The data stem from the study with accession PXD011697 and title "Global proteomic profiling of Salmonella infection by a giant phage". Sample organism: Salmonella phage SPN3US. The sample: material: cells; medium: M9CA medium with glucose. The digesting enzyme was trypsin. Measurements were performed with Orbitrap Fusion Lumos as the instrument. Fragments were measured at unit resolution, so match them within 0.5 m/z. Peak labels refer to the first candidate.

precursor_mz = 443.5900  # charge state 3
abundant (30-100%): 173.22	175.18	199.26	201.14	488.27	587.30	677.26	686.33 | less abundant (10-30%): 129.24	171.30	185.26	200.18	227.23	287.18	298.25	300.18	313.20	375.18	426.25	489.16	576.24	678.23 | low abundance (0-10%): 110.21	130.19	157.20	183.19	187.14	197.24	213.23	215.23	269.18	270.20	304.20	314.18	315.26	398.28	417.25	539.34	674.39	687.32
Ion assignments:
157.20 y1-H2O
175.18 y1
199.26 a2
227.23 b2
270.20 a3
298.25 b3
304.20 y2
375.18 y3
398.28 a4
426.25 b4
539.34 b5
576.24 y5
677.26 y6
678.23 y6 isotope
Proposed sequence: LLAQLITSNAER, probability 99%
Mods: none
Precursor error: +1.7 ppm
Explained intensity: 31%
Species: Salmonella phage